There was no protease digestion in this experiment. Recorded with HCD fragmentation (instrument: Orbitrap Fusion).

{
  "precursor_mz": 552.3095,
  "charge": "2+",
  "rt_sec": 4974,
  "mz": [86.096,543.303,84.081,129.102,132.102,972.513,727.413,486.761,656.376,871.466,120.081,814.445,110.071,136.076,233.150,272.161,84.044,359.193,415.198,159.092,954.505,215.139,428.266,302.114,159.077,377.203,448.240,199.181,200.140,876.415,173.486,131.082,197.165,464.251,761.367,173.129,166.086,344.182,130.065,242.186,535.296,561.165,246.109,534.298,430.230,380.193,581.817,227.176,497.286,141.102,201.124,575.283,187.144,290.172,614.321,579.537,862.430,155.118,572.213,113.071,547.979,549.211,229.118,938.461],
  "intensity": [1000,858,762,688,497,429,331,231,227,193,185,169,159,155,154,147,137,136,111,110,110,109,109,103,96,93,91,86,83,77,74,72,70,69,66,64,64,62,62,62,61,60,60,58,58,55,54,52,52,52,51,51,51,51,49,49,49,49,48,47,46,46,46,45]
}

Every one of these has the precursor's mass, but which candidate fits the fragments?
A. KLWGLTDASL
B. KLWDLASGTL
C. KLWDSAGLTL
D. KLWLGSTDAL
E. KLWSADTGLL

B, peptide KLWDLASGTL. Looking at matched b and y ions, we get 8 for A, 14 for B, 9 for C, 6 for D and 6 for E.

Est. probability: 0.99
Assignments: 84.081 is imm(K-NH3), 86.096 is imm(L/I), 131.082 is internal-AS-CO, 132.102 is y1, 159.077 is internal-AS, 159.092 is imm(W), 201.124 is internal-DL-CO, 215.139 is y2-H2O, 229.118 is internal-DL, 233.150 is y2, 242.186 is b2, 246.109 is internal-SGT, 272.161 is y3-H2O, 290.172 is y3, 302.114 is internal-WD, 359.193 is y4-H2O, 377.203 is y4, 415.198 is internal-LWD, 428.266 is b3, 430.230 is y5-H2O, 448.240 is y5, 486.761 is b9++, 656.376 is b5, 727.413 is b6, 814.445 is b7, 862.430 is y8, 871.466 is b8, 954.505 is b9-H2O, 972.513 is b9